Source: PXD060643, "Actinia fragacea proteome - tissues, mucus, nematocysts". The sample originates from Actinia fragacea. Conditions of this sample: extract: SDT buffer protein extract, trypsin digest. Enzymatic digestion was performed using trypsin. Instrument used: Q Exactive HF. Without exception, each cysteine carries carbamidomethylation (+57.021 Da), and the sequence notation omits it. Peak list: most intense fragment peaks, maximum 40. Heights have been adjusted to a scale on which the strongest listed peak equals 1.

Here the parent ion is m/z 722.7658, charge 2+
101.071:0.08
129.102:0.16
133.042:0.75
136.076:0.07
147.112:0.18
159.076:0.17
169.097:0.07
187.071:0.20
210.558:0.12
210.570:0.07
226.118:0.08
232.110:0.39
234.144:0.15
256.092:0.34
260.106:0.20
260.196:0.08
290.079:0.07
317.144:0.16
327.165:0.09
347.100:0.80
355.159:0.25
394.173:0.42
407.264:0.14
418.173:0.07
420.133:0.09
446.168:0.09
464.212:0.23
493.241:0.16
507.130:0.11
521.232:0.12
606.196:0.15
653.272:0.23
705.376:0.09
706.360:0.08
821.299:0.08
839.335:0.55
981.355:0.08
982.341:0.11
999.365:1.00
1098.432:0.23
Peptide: GECVCGECVCSK
P(correct): 90%
Next best: none
Modified residues: only the fixed ones
Formula: C53H89N17O22S4
Monoisotopic mass: 1443.5251 Da
Error: -5.6 ppm
Explained intensity: 75%
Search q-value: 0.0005
Protein: Integrin beta (LOC116296725, A0A6P8I7I9)
Location: 530-541
Neutral mass: 1443.517 Da
Peak annotations: {"147.112": "y1", "234.144": "y2", "394.173": "y3", "493.241": "y4", "653.272": "y5", "839.335": "y7", "999.365": "y8", "1098.432": "y9", "187.071": "b2", "347.100": "b3", "446.168": "b4", "606.196": "b5", "129.102": "y1-H2O", "981.355": "y8-H2O", "982.341": "y8-NH3", "159.076": "a2", "418.173": "a4", "232.110": "int CV-CO", "260.106": "int CV", "290.079": "int EC", "420.133": "int CVC", "507.130": "int CGEC", "133.042": "Imm-C(cam)"}